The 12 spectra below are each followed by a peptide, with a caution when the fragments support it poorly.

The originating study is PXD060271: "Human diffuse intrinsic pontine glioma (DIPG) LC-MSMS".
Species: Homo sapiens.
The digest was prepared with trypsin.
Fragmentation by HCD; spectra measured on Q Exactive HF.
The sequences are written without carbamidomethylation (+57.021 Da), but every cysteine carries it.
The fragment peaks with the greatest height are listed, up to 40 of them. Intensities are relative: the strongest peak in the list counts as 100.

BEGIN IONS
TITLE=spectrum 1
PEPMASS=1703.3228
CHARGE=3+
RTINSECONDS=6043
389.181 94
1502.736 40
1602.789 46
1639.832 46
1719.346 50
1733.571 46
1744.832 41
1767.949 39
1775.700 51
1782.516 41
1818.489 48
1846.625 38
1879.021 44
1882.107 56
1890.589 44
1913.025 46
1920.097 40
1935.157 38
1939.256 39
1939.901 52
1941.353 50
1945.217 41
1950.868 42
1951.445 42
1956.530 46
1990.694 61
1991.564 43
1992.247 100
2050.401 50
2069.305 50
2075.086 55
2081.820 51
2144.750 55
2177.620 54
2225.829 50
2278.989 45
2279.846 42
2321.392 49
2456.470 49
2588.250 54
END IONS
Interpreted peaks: -
Top hit: unassigned

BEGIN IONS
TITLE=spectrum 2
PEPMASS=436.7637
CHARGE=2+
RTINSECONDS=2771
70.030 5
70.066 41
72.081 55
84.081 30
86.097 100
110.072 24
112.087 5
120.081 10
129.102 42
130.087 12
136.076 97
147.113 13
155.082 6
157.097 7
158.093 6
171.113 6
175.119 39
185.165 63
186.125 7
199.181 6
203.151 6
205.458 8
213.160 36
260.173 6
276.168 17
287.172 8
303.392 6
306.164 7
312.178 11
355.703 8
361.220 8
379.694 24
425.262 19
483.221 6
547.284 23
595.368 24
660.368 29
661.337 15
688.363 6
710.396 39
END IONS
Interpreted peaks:
86.097  imm(L/I)
185.165  a2
72.081  imm(V)
70.066  imm(P)
175.119  y1
213.160  b2
660.368  y6
547.284  y5
276.168  y2
158.093  y1-NH3
112.087  imm(R-NH3)
Top hit: VLLPSSTR
Confidence: tentative
Other contenders: none close

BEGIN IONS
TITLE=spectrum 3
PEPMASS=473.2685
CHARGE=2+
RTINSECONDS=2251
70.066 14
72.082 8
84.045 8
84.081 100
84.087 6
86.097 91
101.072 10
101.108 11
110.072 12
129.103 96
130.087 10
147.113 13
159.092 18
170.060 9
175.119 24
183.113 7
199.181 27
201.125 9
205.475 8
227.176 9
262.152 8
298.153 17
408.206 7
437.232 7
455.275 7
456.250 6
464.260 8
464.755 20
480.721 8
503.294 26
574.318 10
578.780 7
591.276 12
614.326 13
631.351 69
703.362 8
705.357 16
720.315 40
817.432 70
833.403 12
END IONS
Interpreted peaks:
84.081  imm(K-NH3)
86.097  imm(L/I)
817.432  y6
631.351  y5
503.294  y4
175.119  y1
464.755  prec-NH3²⁺
159.092  imm(W)
298.153  b2-NH3
614.326  y5-NH3
101.108  a1
101.072  imm(Q)
201.125  internal SI
84.045  imm(Q-NH3)
464.260  prec-H2O²⁺
183.113  internal SI-H2O
Top hit: KWQSIQR
Confidence: good
Other contenders: none close
Molecular formula: C42H68N14O11
From protein: Formin-binding protein 4 (FNBP4, Q8N3X1)

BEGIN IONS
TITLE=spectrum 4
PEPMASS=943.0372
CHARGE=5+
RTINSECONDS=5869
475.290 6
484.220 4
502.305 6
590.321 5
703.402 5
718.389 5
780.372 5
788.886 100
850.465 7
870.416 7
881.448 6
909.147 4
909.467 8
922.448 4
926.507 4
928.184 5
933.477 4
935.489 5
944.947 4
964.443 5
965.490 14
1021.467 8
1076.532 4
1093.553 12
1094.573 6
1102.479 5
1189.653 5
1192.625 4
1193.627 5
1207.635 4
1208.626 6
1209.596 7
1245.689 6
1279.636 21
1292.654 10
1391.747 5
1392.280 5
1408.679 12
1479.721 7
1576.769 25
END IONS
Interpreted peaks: -
Top hit: no reliable match

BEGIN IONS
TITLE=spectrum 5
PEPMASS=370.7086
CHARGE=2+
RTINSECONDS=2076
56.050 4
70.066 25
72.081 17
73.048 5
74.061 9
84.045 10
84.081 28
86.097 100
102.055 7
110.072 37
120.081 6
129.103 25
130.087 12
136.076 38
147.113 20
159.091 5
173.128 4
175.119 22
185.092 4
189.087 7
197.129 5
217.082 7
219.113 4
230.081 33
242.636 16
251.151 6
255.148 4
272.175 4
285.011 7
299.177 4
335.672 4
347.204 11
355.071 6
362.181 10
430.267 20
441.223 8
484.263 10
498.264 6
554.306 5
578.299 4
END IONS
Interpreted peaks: -
Top hit: no peptide assigned

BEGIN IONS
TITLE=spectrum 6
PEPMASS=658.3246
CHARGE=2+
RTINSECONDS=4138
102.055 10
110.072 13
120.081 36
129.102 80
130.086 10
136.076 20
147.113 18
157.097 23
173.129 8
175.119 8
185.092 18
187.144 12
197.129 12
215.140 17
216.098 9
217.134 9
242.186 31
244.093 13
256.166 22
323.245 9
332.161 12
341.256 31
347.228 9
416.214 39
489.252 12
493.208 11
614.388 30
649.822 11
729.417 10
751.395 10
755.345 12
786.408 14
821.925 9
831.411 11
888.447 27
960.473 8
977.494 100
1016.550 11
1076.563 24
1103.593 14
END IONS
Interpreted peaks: -
Top hit: not identified

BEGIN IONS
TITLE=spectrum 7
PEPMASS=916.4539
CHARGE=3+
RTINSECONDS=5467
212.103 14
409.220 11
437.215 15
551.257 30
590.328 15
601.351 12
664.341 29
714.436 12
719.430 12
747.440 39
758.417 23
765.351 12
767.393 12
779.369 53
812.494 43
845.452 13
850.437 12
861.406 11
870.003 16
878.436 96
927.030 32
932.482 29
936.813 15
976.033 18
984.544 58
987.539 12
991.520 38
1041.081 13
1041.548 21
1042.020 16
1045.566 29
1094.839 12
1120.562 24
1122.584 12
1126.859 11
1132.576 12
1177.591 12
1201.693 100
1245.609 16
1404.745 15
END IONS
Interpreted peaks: -
Top hit: unidentified

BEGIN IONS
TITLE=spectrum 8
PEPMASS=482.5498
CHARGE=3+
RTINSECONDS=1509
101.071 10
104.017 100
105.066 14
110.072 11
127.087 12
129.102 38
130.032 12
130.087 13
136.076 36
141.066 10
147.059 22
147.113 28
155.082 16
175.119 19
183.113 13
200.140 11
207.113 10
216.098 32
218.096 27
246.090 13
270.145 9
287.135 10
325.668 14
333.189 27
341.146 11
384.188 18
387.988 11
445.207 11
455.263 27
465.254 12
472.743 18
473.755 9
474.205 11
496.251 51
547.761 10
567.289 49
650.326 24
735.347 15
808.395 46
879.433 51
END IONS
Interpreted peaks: -
Top hit: unassigned

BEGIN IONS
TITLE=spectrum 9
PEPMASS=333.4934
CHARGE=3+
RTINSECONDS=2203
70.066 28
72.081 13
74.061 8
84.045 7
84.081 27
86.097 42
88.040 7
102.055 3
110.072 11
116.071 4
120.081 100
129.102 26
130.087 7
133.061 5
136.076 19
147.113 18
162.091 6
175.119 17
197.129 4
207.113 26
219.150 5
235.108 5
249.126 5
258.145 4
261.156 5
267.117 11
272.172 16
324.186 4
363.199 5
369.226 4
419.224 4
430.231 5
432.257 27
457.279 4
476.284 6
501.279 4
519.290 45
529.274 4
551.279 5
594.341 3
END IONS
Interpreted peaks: -
Top hit: no peptide assigned

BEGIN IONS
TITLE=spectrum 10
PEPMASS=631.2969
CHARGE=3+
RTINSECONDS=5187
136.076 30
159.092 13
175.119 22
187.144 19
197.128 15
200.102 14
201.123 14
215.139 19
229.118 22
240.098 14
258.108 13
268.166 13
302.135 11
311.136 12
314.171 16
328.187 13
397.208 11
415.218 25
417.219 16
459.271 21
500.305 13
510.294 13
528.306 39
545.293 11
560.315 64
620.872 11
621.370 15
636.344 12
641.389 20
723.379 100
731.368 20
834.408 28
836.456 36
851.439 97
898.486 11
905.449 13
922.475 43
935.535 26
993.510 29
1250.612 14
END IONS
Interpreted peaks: -
Top hit: not identified

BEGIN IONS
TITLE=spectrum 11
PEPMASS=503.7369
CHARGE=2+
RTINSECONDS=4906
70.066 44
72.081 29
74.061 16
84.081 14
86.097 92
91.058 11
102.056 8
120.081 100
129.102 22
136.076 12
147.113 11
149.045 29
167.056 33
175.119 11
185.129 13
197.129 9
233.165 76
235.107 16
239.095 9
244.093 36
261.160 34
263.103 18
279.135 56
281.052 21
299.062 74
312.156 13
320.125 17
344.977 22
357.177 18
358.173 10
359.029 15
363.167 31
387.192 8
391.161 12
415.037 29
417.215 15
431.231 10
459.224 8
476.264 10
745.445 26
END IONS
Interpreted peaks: -
Top hit: unassigned

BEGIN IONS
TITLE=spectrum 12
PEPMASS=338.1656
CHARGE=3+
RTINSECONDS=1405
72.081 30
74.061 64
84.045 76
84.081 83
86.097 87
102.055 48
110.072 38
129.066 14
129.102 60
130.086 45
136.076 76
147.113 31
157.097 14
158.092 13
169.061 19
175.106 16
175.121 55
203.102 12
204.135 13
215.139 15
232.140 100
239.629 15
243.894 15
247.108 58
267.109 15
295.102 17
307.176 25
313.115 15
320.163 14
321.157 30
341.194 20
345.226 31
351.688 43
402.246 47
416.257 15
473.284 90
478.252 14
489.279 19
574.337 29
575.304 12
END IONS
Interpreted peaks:
86.097  imm(L/I)
84.081  imm(K-NH3)
84.045  imm(E-H2O)
136.076  imm(Y)
74.061  y1²⁺
129.102  y1-H2O
102.055  a1
130.086  y1-NH3
351.688  y6-H2O²⁺
110.072  imm(H)
147.113  y1
341.194  y3
239.629  y4²⁺
478.252  y4
204.135  y2
Top hit: EYEIHHGK
Confidence: tentative
Other contenders: none close